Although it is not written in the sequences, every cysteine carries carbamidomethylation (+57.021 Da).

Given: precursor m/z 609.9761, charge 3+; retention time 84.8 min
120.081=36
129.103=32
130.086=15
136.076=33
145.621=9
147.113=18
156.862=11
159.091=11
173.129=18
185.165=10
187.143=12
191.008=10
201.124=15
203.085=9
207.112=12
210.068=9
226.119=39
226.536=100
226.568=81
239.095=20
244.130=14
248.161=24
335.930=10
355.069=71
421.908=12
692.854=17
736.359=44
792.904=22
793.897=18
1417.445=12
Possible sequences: {"GSVISFVDRLDDEFTK": "probable"}
Calculated monoisotopic mass: 1826.9050 Da
Error: +0.8 ppm
Bond coverage: 5 of 15
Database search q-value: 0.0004
Precursor neutral mass: 1826.906 Da
Peaks accounted for:
120.081=36 imm. F
129.103=32 y1-H2O
130.086=15 y1-NH3
136.076=33 unassigned
145.621=9 unassigned
147.113=18 y1
156.862=11 unassigned
159.091=11 unassigned
173.129=18 unassigned
185.165=10 unassigned
187.143=12 unassigned
191.008=10 unassigned
201.124=15 unassigned
203.085=9 unassigned
207.112=12 unassigned
210.068=9 unassigned
226.119=39 b3-H2O
226.536=100 unassigned
226.568=81 unassigned
239.095=20 unassigned
244.130=14 b3
248.161=24 y2
335.930=10 unassigned
355.069=71 unassigned
421.908=12 unassigned
692.854=17 y11++
736.359=44 y12++
792.904=22 y13++
793.897=18 unassigned
1417.445=12 unassigned

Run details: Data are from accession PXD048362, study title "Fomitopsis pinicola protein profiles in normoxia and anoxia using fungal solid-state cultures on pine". Taxonomy: Fomitopsis pinicola. The proteins underwent trypsin digestion. Run on Orbitrap Exploris 480.